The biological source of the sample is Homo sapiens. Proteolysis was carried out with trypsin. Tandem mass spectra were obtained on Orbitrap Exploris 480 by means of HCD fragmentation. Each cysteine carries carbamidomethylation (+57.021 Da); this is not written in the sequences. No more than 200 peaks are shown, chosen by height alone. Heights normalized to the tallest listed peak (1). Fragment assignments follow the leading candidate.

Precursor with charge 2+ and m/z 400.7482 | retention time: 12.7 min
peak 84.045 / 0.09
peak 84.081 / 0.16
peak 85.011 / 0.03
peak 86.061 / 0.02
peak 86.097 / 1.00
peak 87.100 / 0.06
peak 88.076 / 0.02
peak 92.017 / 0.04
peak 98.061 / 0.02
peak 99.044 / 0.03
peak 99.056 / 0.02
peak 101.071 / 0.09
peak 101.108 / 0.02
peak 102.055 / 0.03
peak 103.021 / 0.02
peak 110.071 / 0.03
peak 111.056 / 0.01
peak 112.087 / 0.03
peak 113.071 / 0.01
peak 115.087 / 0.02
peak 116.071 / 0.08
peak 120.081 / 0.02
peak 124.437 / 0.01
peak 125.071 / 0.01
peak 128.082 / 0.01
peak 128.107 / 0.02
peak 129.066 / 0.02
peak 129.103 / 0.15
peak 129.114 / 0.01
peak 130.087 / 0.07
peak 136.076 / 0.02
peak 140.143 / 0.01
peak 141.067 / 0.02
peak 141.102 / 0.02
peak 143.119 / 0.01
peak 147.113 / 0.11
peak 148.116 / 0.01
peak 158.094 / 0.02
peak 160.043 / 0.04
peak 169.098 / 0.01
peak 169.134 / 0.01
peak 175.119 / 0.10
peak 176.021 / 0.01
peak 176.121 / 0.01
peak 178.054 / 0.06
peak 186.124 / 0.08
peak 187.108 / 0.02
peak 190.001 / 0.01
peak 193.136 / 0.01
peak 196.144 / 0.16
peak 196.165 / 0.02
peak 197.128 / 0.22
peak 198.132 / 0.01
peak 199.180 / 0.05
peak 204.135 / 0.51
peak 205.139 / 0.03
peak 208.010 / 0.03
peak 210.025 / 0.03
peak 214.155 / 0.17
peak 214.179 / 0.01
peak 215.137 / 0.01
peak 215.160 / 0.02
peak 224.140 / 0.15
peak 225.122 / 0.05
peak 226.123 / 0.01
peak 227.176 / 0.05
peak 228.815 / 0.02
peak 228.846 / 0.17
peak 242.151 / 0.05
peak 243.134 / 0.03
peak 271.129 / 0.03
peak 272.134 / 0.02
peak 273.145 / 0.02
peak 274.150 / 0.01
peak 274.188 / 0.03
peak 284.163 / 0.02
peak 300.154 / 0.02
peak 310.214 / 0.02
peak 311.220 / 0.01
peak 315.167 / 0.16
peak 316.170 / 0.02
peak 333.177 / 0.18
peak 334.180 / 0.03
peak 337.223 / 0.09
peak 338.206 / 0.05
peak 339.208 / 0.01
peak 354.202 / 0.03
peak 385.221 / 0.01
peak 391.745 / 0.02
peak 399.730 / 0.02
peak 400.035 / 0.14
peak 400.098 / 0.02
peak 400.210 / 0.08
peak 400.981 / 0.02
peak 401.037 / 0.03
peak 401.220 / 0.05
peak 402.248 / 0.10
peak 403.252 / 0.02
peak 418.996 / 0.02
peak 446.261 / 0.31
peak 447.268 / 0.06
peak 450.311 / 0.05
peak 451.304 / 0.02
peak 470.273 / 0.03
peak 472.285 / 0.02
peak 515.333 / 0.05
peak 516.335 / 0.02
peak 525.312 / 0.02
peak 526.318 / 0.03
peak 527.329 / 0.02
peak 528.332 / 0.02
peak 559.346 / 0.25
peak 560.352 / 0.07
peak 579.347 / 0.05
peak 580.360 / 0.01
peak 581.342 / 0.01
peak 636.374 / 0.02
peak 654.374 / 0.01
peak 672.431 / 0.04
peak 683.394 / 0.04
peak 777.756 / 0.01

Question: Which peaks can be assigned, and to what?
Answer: 84.045 imm(E-H2O), 84.081 imm(K-NH3), 86.097 imm(L/I), 87.100 imm(L/I) iso1, 101.071 a1, 101.108 imm(K), 102.055 imm(E), 129.103 y1-H2O, 130.087 y1-NH3, 147.113 y1, 148.116 y1 iso1, 186.124 y2-H2O, 187.108 y2-NH3, 199.180 LI-CO internal, 204.135 y2, 205.139 y2 iso1, 214.155 a2, 215.137 LE-CO internal, 215.160 a2 iso1, 224.140 b2-H2O, 225.122 b2-NH3, 226.123 b2-NH3 iso1, 227.176 LI internal, 242.151 b2, 243.134 LE internal, 300.154 LEG internal, 315.167 y3-H2O, 316.170 y3-H2O iso1, 333.177 y3, 334.180 y3 iso1, 337.223 b3-H2O, 338.206 b3-NH3, 339.208 b3-NH3 iso1, 391.745 prec-H2O^2+, 446.261 y4, 447.268 y4 iso1, 450.311 b4-H2O, 559.346 y5, 560.352 y5 iso1, 579.347 b5-H2O, 636.374 b6-H2O, 654.374 b6, 672.431 y6

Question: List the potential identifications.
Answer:
1. QLILEGK (confidence 99%)

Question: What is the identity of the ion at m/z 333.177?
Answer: m/z 333.177 represents y3, namely the last 3 residues (EGK), charge 1+.